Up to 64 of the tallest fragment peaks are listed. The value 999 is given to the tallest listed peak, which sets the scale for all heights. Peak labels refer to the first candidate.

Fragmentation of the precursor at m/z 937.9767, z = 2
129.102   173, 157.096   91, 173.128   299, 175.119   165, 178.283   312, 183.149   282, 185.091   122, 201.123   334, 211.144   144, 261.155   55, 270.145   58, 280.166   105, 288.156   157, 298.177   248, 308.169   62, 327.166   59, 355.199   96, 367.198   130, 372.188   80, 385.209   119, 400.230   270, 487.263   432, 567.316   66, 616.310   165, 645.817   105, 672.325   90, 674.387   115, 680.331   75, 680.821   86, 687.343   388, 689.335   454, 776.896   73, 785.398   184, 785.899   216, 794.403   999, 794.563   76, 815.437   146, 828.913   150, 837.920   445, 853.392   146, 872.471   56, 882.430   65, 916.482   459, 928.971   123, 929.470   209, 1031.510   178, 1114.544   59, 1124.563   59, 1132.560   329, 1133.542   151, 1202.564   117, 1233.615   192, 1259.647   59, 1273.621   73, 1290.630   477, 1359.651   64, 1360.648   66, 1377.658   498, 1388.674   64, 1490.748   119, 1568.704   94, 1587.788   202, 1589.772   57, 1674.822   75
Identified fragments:
  175.119 y1 +R
  400.230 y4 +PAG
  487.263 y5 +S
  616.310 y6 +E
  687.343 y7 +A
  815.437 y8 +K
  916.482 y9 +T
  1031.510 y10 +D
  1132.560 y11 +T
  1233.615 y12 +T
  1290.630 y13 +G
  645.817 y13(2+)
  1377.658 y14 +S
  689.335 y14(2+)
  1490.748 y15 +L
  1587.788 y16 +P
  794.403 y16(2+)
  1674.822 y17 +S
  837.920 y17(2+)
  201.123 b2 +SL
  288.156 b3 +S
  385.209 b4 +P
  1259.647 b13
  1114.544 y11-H2O
  1359.651 y14-H2O
  1360.648 y14-NH3
  680.331 y14-H2O(2+)
  680.821 y14-NH3(2+)
  785.398 y16-H2O(2+)
  785.899 y16-NH3(2+)
  828.913 y17-H2O(2+)
  270.145 b3-H2O
  367.198 b4-H2O
  567.316 b6-H2O
  173.128 a2
  928.971 prec-H2O(2+)
  929.470 prec-NH3(2+)
  157.096 int. SP-CO
  183.149 int. PL-CO
  185.091 int. SP
  211.144 int. PL
  280.166 int. LSP-H2O
  298.177 int. LSP
  355.199 int. PLSG
Proposed peptide: SLSPLSGTTDTKAESPAGR 0.99
Modifications: none; Chemical formula: C77H131N23O31; Calculated monoisotopic mass: 1873.9381 Da; Precursor error: +0.4 ppm; Intensity explained: 83%; Neutral mass: 1873.939 Da

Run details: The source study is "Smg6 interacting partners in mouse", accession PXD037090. Biological source: Mus musculus. Conditions of this sample: material: chromatoid body from testis; genotype: control (Smg6 floxed, Ngn3-Cre negative); extract: DDX4 immunoprecipitation (chromatoid body isolation). Enzymatic digestion was performed using trypsin. The mass spectrometer used was LTQ Orbitrap Elite, with HCD as the fragmentation method.